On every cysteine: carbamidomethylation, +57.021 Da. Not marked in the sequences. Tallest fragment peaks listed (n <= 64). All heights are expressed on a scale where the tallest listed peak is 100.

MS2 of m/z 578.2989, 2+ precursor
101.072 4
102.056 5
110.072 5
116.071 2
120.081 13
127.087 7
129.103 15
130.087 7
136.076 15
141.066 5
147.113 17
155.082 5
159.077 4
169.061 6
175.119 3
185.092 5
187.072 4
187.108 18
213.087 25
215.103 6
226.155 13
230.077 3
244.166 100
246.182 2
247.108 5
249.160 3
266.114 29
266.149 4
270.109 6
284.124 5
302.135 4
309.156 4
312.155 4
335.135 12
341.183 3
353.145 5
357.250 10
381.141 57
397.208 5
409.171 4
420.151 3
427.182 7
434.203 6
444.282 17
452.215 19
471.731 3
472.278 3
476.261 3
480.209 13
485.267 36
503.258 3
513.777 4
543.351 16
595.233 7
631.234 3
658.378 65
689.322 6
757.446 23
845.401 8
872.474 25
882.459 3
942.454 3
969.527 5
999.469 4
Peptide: EGPDVDVSLPK (99%)
Modified residues: none
Calculated monoisotopic mass: 1154.5819 Da
Error: +1.1 ppm
Cleavages seen: 10 of 10
Organism: Homo sapiens
Precursor neutral mass: 1154.583 Da
Stretches of unproven order: none
Assigned peaks: 244.166 (y2), 658.378 (y6), 381.141 (b4-H2O), 485.267 (y9++), 266.114 (b3-H2O), 872.474 (y8), 213.087 (int. PD), 757.446 (y7), 187.108 (int. VS), 444.282 (y4), 147.113 (y1), 543.351 (y5), 129.103 (y1-H2O), 480.209 (b5-H2O), 226.155 (y2-H2O), 357.250 (y3), 127.087 (int. GP-CO), 595.233 (b6-H2O), 427.182 (int. PDVD), 130.087 (y1-NH3), 215.103 (int. DV), 169.061 (b2-H2O), 270.109 (int. GPD), 155.082 (int. GP), 102.056 (a1), 185.092 (int. PD-CO), 969.527 (y9), 284.124 (b3), 312.155 (int. PDV), 513.777 (y10++), 302.135 (int. DVS), 159.077 (a2), 187.072 (b2), 476.261 (y9-H2O++)

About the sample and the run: Organism: Homo sapiens. Experimental condition: material: saliva; clinical group: healthy; fraction: 1. Peptide fragmentation: HCD.